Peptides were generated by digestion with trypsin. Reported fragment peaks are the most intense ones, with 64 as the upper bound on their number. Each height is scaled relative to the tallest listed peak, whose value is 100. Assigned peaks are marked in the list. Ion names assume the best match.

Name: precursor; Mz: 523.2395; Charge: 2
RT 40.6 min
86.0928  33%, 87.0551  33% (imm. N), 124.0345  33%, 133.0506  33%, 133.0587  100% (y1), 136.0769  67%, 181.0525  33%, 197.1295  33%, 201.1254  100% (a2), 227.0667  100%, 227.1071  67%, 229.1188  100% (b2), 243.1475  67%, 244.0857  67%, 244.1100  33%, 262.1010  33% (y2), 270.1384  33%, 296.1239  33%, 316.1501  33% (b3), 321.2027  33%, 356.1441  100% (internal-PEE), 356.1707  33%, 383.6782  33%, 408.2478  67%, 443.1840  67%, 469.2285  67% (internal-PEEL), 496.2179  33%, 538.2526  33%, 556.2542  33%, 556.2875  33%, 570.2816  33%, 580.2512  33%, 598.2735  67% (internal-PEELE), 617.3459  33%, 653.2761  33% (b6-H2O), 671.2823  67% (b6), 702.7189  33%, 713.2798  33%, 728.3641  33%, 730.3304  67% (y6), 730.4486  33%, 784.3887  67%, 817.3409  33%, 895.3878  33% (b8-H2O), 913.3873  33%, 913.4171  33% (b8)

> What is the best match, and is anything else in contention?
DLSPEELEN, probability 98%

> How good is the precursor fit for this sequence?
The computed m/z is 523.2378; the error is therefore +3.2 ppm.

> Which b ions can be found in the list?
b2, b3, b6 and b8.

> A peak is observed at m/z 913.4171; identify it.
m/z 913.4171 is labelled b8, which refers to the first 8 residues (DLSPEELE), charge 1+.

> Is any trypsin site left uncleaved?
No.